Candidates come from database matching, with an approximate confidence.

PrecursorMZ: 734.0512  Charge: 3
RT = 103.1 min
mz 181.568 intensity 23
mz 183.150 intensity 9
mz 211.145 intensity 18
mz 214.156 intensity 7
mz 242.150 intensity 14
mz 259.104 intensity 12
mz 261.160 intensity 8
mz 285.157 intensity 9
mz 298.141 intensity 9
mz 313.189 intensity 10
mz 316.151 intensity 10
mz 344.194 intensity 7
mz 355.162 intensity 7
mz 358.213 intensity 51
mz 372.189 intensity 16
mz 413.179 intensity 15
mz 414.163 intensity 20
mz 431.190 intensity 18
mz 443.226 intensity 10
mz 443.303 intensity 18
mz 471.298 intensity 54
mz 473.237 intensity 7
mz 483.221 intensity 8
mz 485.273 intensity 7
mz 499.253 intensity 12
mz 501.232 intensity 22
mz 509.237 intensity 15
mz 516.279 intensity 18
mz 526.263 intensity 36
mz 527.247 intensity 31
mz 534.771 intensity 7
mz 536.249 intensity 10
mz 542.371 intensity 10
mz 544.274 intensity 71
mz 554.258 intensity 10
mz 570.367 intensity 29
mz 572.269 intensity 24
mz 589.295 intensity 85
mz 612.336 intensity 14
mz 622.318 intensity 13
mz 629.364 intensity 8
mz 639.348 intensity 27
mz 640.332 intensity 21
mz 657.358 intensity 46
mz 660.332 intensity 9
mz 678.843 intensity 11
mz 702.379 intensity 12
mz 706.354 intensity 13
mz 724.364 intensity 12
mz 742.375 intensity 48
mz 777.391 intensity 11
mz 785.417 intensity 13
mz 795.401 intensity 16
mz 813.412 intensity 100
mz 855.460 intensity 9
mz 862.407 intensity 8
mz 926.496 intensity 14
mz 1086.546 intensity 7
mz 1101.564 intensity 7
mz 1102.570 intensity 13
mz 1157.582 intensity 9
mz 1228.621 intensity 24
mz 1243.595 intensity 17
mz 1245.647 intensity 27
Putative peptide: unknown
Observed mass: 2199.132 Da

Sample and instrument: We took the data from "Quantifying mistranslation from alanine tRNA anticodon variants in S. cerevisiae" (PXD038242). The sample was sourced from Saccharomyces cerevisiae. The sample: material: cells; medium: medium lacking leucine and uracil. Proteins were proteolysed with trypsin. Data were collected with HCD fragmentation on Orbitrap Eclipse.